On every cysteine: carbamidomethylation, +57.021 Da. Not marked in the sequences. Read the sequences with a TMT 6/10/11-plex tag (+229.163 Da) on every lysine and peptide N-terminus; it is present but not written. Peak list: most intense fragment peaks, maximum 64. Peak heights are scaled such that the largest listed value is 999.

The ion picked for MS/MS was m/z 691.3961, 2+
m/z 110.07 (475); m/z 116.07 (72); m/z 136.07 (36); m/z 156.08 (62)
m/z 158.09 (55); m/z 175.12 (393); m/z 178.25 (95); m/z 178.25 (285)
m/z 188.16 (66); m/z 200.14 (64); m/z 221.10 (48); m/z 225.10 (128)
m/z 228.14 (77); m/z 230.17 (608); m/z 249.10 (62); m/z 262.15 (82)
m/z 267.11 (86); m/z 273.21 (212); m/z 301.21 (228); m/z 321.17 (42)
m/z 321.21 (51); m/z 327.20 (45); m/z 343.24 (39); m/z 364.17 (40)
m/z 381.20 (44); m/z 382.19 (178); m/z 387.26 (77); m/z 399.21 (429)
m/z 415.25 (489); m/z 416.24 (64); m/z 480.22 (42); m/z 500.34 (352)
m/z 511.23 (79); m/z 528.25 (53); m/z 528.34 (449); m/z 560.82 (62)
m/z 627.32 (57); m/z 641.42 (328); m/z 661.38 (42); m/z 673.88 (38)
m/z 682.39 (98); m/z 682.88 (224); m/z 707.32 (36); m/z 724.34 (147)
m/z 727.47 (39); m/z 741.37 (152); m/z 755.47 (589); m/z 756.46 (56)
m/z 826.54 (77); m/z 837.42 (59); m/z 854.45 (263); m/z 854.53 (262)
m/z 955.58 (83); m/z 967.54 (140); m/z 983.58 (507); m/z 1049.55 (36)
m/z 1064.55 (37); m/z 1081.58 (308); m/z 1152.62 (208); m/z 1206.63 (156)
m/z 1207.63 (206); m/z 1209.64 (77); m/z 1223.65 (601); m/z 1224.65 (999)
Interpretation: ANIINVEHSR (99%)
Chemical formula: C56[13C]4H101N18[15N]O18 | Calculated monoisotopic mass: 1380.7677 Da | Error: +7.2 ppm | Source protein: threonine ammonia-lyase (Dhaf_1079, B8FZR5) | Taxon: Desulfitobacterium hafniense | Observed mass: 1380.778 Da | Residues the ladder does not order: none
Peak annotations: 230.17 [intact tag] | 755.47 [b5] | 983.58 [b7] | 415.25 [b2] | 110.07 [H immonium] | 528.34 [b3] | 399.21 [y3] | 175.12 [y1] | 500.34 [a3] | 641.42 [b4] | 1081.58 [y9] | 854.45 [y7] | 854.53 [b6] | 301.21 [b1] | 682.88 [p-17^2] | 273.21 [a1] | 382.19 [y3-17] | 741.37 [y6] | 724.34 [y6-17] | 967.54 [y8] | 225.10 [internal-HS] | 682.39 [p-18^2] | 267.11 [internal-EH] | 955.58 [a7] | 262.15 [y2] | 511.23 [y4-17] | 228.14 [internal-NI] | 826.54 [a6] | 387.26 [a2] | 200.14 [internal-NI-28] | 560.82 [b8^2] | 249.10 [internal-EH-18] | 837.42 [y7-17] | 627.32 [y5] | 158.09 [y1-17] | 528.25 [y4] | 327.20 [internal-INV] | 381.20 [y3-18] | 480.22 [internal-NVEH] | 727.47 [a5] | 1064.55 [y9-17]

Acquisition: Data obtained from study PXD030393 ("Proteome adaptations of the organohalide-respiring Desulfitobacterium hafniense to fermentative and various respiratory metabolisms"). The specimen is from Desulfitobacterium hafniense DCB-2. Conditions of this sample: strain: DCB-2; material: cells; extract: OFF-Gel peptide fraction; fraction: 10. The sample was digested using trypsin. Instrument used: Orbitrap Fusion Lumos. Fragmentation used: HCD.